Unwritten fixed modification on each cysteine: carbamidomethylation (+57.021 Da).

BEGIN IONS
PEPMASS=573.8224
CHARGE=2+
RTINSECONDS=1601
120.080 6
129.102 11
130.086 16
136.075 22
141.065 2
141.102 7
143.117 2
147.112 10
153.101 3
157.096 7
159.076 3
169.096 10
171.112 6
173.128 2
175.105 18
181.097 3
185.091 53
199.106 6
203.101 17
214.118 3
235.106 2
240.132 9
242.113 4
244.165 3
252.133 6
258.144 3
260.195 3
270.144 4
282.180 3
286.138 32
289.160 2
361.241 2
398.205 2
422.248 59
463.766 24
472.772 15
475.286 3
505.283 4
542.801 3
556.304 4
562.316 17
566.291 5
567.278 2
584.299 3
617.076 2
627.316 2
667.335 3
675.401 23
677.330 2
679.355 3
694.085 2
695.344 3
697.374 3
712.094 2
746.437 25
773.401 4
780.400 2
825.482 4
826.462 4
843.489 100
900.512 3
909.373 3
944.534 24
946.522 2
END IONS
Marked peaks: 147.112: y1+ +K; 260.195: y2+ +L; 361.241: y3+ +T; 475.286: y4+ +N; 562.316: y5+ +S; 675.401: y6+ +L; 746.437: y7+ +A; 843.489: y8+ +P; 422.248: y8++; 944.534: y9+ +T; 472.772: y9++; 203.101: b2+ +TT; 129.102: y1-H2O+; 130.086: y1-NH3+; 825.482: y8-H2O+; 826.462: y8-NH3+; 463.766: y9-H2O++; 185.091: b2-H2O+; 286.138: b3-H2O+; 175.105: a2+; 141.102: int PA-CO; 169.096: int PA; 171.112: int TP-CO; 181.097: int TP-H2O; 199.106: int TP; 252.133: int TPA-H2O; 270.144: int TPA; 282.180: int PAL; 584.299: int PALSNT
Ranking:
1) TTTPALSNTLK	99%
Formula: C49H87N13O18
Precursor error: +0.9 ppm
Bonds covered: 9 of 10
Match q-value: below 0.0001
Precursor neutral mass: 1145.630 Da
Order not fixed by the main ion series: none

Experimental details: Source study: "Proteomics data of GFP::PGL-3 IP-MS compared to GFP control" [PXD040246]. Sample species: Caenorhabditis elegans. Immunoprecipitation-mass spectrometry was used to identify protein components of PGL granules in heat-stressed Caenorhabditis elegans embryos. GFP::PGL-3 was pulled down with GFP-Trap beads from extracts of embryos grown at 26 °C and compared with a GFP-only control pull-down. The sample: material: embryos; treatment: heat stress (26 °C); extract: GFP-Trap immunoprecipitation. The digest was prepared with trypsin. Fragment spectra were generated by HCD and measured on Orbitrap Exploris 480.